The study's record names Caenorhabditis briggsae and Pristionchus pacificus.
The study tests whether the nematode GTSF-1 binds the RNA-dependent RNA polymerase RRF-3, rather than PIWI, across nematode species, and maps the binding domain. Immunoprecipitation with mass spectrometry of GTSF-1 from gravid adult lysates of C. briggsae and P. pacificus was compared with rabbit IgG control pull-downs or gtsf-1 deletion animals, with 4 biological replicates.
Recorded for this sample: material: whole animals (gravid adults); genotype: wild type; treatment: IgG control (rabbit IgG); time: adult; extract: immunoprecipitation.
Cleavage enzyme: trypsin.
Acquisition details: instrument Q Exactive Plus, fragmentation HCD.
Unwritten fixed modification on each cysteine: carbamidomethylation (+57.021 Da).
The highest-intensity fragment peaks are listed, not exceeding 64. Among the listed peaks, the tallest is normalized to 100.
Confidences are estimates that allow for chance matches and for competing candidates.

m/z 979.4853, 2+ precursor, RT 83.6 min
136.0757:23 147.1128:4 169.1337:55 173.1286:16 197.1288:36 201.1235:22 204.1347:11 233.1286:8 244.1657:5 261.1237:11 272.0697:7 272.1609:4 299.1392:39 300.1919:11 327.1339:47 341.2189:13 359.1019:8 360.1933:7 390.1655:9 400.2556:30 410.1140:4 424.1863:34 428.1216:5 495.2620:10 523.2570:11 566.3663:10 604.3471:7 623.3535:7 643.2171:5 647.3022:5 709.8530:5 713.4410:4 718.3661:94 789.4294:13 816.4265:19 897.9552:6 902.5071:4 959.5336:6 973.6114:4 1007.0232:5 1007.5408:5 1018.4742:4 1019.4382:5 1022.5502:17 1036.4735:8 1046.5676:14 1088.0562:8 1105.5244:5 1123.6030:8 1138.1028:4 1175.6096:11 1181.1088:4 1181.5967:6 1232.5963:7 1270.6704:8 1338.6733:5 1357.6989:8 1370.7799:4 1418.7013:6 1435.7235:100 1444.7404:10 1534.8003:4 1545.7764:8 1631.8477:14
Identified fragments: y1 at 147.1128 | y2 at 204.1347 | y4 at 400.2556 | y6 at 604.3471 | y8 at 789.4294 | y9 at 902.5071 | y10 at 959.5336 | y11 at 1046.5676 | y12 at 1175.6096 | y13 at 1338.6733 | y14 at 1435.7235 | y14^2+ at 718.3661 | y15 at 1534.8003 | y16 at 1631.8477 | y16^2+ at 816.4265 | y17^2+ at 897.9552 | b2 at 327.1339 | b3 at 424.1863 | b4 at 523.2570 | y14-17 at 1418.7013 | y14-17^2+ at 709.8530 | a2 at 299.1392 | a4 at 495.2620 | int PV-28 at 169.1337 | int PV at 197.1288 | int YP-28 at 233.1286 | int YP at 261.1237 | int YPV at 360.1933 | int PYE at 390.1655 | int PYESGI at 647.3022 | immonium Y at 136.0757
Best match: YYPVPYESGIANGFPVGK
Confidence: near certain
PTMs: none; Formula: C94H132N20O26; Error: -3.1 ppm; Matched intensity: 72%; Cleavages seen: 14 of 17; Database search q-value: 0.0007; Protein match: Lec-1 (WBGene00097500, A0A2A6CVY6); Protein's organism: Pristionchus pacificus; Precursor neutral mass: 1956.956 Da